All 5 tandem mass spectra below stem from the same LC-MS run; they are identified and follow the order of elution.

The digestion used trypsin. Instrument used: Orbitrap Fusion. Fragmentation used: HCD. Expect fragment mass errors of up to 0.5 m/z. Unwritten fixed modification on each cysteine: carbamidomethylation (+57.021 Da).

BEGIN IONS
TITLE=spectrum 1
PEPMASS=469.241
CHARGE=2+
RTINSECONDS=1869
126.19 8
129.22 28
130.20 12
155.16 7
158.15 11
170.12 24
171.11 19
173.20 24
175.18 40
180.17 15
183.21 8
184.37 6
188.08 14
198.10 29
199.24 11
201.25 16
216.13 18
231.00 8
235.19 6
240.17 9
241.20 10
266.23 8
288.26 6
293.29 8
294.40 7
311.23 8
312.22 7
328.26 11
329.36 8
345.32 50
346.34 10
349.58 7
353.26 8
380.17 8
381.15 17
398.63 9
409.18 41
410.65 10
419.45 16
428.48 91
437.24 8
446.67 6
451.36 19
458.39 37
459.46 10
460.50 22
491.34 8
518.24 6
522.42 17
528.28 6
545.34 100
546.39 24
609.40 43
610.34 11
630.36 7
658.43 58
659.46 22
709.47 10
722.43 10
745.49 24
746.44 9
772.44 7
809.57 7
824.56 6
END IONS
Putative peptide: QSLSISM(+15.99)R
Confidence: 99%
Competing matches: nothing close
Fragment assignments: 609.40 is y5; 409.18 is y3; 175.18 is y1; 198.10 is b2-H2O; 745.49 is b7-H2O; 460.50 is precursor-H2O 2+; 216.13 is b2; 522.42 is y4; 188.08 is a2; 610.34 is y5 M+1; 158.15 is y1-NH3; 722.43 is y6; 746.44 is b7-H2O M+1; 311.23 is b3-H2O; 809.57 is y7

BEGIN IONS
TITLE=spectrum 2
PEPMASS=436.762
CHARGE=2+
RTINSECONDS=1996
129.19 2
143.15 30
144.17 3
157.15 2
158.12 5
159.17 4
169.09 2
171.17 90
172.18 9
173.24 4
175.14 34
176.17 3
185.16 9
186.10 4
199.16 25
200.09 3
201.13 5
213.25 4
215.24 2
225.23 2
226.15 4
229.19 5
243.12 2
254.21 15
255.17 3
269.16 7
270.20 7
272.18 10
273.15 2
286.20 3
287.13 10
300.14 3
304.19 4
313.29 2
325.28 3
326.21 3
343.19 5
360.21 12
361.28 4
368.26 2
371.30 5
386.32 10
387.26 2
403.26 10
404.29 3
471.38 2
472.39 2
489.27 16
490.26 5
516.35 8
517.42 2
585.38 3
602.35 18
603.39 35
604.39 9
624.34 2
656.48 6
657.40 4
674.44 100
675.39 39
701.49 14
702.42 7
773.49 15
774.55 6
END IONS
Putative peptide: VVASIVER
Confidence: 98%
Competing matches: nothing close
Fragment assignments: 674.44 is y6; 171.17 is a2; 675.39 is y6 M+1; 603.39 is y5; 175.14 is y1; 199.16 is b2; 773.49 is y7; 287.13 is y2-NH3; 403.26 is y3; 386.32 is y3-NH3; 604.39 is y5 M+1; 516.35 is y4; 774.55 is y7 M+1; 656.48 is y6-H2O; 158.12 is y1-NH3; 304.19 is y2; 404.29 is y3 M+1; 286.20 is y2-H2O; 585.38 is y5-H2O; 517.42 is y4 M+1; 157.15 is y1-H2O; 387.26 is y3-NH3 M+1

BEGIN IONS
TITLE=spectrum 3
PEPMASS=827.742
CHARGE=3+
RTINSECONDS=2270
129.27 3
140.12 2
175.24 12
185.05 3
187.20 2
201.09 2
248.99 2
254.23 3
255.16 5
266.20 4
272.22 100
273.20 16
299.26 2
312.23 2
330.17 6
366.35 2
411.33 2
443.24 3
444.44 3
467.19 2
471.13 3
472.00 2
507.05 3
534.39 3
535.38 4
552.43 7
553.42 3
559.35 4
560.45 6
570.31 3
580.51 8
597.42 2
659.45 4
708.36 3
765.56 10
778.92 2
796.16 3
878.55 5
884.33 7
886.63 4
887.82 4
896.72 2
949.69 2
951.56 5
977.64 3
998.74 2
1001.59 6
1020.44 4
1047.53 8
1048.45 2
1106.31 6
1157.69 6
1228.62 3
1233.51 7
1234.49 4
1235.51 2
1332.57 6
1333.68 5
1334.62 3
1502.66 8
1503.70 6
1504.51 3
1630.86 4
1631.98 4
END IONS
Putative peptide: ITDLHQGIVWGTNTDATDRDPR
Confidence: 99%
Competing matches: nothing close
Fragment assignments: 272.22 is y2; 175.24 is y1; 765.56 is b7; 1047.53 is b19 2+; 580.51 is b5; 330.17 is b3; 878.55 is b8; 951.56 is y17 2+; 708.36 is b6; 443.24 is b4; 977.64 is b9; 254.23 is y2-H2O; 187.20 is a2; 312.23 is b3-H2O

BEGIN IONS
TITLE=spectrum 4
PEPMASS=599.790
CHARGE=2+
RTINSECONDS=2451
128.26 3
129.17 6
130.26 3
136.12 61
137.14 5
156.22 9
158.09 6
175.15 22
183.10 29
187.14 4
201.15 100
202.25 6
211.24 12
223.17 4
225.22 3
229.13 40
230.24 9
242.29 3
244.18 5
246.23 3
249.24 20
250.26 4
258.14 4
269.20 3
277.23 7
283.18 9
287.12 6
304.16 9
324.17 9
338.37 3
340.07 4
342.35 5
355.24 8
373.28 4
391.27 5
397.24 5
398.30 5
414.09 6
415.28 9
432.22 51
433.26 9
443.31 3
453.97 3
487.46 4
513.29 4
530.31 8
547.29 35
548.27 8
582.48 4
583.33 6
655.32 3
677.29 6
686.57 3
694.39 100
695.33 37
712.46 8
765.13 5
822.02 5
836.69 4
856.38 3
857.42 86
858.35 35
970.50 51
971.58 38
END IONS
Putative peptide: EVLYFDQER
Confidence: 99%
Competing matches: nothing close
Fragment assignments: 201.15 is a2; 694.39 is y5; 857.42 is y6; 136.12 is imm Y; 432.22 is y3; 970.50 is y7; 229.13 is b2; 971.58 is y7 M+1; 695.33 is y5 M+1; 858.35 is y6 M+1; 547.29 is y4; 175.15 is y1; 211.24 is b2-H2O; 433.26 is y3 M+1; 324.17 is b3-H2O; 415.28 is y3-NH3; 304.16 is y2; 548.27 is y4 M+1; 530.31 is y4-NH3; 287.12 is y2-NH3; 158.09 is y1-NH3; 677.29 is y5-NH3; 342.35 is b3

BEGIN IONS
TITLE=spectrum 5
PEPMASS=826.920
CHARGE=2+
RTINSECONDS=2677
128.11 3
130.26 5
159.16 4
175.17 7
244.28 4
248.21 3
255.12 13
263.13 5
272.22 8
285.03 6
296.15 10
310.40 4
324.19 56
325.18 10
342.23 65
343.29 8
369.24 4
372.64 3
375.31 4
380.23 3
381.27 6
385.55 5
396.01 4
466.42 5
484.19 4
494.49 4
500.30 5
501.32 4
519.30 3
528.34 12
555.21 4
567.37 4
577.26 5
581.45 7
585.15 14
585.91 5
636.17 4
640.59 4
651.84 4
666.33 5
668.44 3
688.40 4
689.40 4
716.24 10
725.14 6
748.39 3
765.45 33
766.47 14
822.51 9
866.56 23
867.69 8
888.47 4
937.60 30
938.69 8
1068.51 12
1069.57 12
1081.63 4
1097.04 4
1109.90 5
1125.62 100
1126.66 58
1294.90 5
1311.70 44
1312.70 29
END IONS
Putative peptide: GFHWGMATPSPVLPR
Confidence: 99%
Competing matches: nothing close
Fragment assignments: 1125.62 is y11; 342.23 is b3; 1126.66 is y11 M+1; 324.19 is b3-H2O; 1311.70 is y12; 765.45 is y7; 937.60 is y9; 1312.70 is y12 M+1; 866.56 is y8; 585.15 is b5 or b11 2+; 766.47 is y7 M+1; 255.12 is y2-NH3; 528.34 is b4; 1068.51 is y10; 716.24 is b6; 938.69 is y9 M+1; 272.22 is y2; 867.69 is y8 M+1; 581.45 is y5; 175.17 is y1; 725.14 is y13 2+; 500.30 is a4; 466.42 is y4-H2O; 159.16 is imm W; 688.40 is a6; 888.47 is b8; 567.37 is b5-H2O; 748.39 is y7-NH3; 668.44 is y6